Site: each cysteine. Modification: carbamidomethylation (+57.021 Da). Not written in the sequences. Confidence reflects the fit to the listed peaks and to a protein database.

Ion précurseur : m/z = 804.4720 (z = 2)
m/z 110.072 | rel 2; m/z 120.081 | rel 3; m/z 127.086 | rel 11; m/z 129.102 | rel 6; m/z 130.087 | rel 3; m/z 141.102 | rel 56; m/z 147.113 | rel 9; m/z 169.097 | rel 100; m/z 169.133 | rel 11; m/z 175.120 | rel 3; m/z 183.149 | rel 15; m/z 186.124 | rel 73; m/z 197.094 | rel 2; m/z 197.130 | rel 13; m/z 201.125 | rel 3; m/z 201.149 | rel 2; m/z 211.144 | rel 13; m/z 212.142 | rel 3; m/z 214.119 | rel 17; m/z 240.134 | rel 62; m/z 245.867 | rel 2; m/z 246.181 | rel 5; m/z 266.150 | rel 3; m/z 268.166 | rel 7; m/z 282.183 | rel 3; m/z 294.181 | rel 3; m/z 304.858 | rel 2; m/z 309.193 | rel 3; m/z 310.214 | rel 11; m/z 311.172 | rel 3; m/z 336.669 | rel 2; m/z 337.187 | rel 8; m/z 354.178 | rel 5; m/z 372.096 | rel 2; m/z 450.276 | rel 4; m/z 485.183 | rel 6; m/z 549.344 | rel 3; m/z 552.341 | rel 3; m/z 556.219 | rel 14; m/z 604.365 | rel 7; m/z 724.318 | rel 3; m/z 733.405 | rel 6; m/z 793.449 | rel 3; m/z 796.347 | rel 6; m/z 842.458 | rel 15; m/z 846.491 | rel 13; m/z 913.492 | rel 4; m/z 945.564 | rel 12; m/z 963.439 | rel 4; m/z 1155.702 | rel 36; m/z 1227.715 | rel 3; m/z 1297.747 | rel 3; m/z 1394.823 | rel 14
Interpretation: NVPAAPIVIESATVVK 0.99
Elemental formula: C73H126N18O22; Calculated monoisotopic mass: 1606.9294 Da; Mass error: +0.0 ppm; Matched intensity: 48%; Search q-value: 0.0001; From protein: Peptidyl-prolyl cis-trans isomerase (ppiA, Q0KCB1); Location: 178-193
Ion assignments: 129.10 -> y1-H2O | 130.09 -> y1-NH3 | 147.11 -> y1 | 186.12 -> a2 | 197.09 -> b2-NH3 | 214.12 -> b2 | 240.13 -> int(PAA) | 246.18 -> y2 | 268.17 -> int(VPA) | 282.18 -> int(API) | 310.21 -> int(PIV) | 311.17 -> b3 | 337.19 -> int(PAAP) | 552.34 -> int(PIVIE) | 604.37 -> y6 | 733.41 -> y7 | 846.49 -> y8 | 945.56 -> y9 | 1155.70 -> y11 | 1394.82 -> y14

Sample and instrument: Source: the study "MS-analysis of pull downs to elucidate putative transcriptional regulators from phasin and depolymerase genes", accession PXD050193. The sample was prepared from Cupriavidus necator H16. Promoter pull-down assays with crude protein extracts of a Ralstonia eutropha (Cupriavidus necator) H16-derived PHA copolymer-producing strain were used to find putative transcriptional regulators of the phasin gene phaP1 and the depolymerase genes phaZ3 and phaZ5. Extracts came from the growth phase (24 h, basal PHA) and the PHA-accumulation phase (72 h) on canola oil. The sample: strain: Re2058/pCB113 (derived from H16); material: promoter pull-down eluate from crude protein extract; medium: mineral salts medium with canola oil and urea; treatment: promoter DNA pull-down. enzyme=trypsin. The mass spectrometer was Q Exactive HF. Processing: isotope clusters collapsed and converted to charge 1; other peaks left as measured.